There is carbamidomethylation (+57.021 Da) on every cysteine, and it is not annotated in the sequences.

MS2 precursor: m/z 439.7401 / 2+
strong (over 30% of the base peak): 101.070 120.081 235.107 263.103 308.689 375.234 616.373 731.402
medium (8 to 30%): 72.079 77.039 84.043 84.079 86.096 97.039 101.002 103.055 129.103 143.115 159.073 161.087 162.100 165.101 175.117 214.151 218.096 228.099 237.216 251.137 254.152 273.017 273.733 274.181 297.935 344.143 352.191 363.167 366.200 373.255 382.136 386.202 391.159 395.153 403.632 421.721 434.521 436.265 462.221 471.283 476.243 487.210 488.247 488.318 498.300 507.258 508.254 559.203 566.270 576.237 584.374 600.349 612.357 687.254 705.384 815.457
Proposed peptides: {"FDQLSLR": "98%"}
Formula: C39H63N11O12; Calculated monoisotopic mass: 877.4658 Da; Precursor mass error: -0.1 ppm; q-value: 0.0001; Species: Haloferax mediterranei; Measured neutral mass: 877.466 Da; Order not shown by the fragments: S5-L6
Identified fragments: 175.117 [y1] | 375.234 [y3] | 488.318 [y4] | 616.373 [y5] | 308.689 [y5++] | 731.402 [y6] | 366.200 [y6++] | 263.103 [b2] | 391.159 [b3] | 471.283 [y4-NH3] | 487.210 [b4-NH3] | 235.107 [a2] | 363.167 [a3] | 84.043 [imm. Q-NH3] | 86.096 [imm. L/I] | 101.070 [imm. Q] | 120.081 [imm. F]

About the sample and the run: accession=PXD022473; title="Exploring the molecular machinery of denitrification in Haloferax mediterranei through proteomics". Sampled organism(s): Haloferax mediterranei ATCC 33500. Recorded for this sample: strain: R-4 (ATCC 33500); material: membrane fraction (detergent micelles); genotype: wild type; treatment: anaerobic with 50 mM nitrate (denitrifying); time: 6 days anaerobic incubation; medium: 20% salt water with 0.5% yeast extract; extract: Triton X-100 solubilised membrane proteins; method: reversed-phase peptide LC, positive ESI QTOF, Auto MS/MS. Digested with trypsin. Fragmentation mode: CID.